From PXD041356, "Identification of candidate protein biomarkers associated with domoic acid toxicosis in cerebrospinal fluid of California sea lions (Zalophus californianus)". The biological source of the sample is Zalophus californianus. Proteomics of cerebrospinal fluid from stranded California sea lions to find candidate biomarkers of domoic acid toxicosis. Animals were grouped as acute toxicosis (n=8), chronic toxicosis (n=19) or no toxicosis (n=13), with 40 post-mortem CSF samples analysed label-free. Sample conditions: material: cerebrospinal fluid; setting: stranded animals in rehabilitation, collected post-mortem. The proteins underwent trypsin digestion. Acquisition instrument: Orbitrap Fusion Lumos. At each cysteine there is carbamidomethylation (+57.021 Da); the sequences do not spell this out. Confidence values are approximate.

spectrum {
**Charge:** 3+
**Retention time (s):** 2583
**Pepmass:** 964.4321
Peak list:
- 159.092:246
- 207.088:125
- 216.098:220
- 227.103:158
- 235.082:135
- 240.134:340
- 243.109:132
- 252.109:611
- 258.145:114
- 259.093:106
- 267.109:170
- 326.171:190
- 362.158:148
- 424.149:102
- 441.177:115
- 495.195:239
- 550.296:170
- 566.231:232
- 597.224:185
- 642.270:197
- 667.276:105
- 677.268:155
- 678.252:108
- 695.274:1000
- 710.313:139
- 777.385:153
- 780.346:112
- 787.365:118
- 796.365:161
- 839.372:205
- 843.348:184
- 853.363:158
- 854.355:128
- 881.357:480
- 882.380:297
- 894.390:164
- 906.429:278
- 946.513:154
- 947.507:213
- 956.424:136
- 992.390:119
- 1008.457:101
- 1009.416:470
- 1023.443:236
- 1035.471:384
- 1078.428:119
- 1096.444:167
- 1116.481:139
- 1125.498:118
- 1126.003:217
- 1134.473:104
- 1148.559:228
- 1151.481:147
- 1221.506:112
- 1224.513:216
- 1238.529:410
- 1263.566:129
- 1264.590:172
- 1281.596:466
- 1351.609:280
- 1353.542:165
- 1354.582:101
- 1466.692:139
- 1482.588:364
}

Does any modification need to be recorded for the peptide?
No reportable modification.

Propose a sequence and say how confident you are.
HNQDAEWQSQEEKPEVISNHEEID
Confidence in the match: firm, 99%
Lower-ranked matches: nothing close

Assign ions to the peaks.
642.27	y5
843.35	y7
956.42	y8
1281.60	y11
252.11	b2
495.20	b4
566.23	b5
695.27	b6
881.36	b7
441.18	b7^2
1009.42	b8
1096.44	b9
1224.51	b10
1353.54	b11
677.27	b11^2
1482.59	b12
854.36	b14^2
1125.50	b19^2
1263.57	y11-18
1264.59	y11-17
235.08	b2-17
362.16	b3-18
678.25	b6-17
992.39	b8-17
1078.43	b9-18
1116.48	b19-18^2
667.28	a6
853.36	a7
216.10	internal QS
227.10	internal PE
240.13	internal EK-18
243.11	internal NQ
258.15	internal EK
259.09	internal EE
267.11	internal HE
326.17	internal PEV
159.09	Imm-W
1126.00	b19^2 isotope

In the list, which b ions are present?
b2, b4, b5, b6, b7, b8, b9, b10, b11, b12, b14 and b19.

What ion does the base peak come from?
The peak at m/z 695.274 is assigned to b6, which represents the first 6 residues (HNQDAE), charge 1+.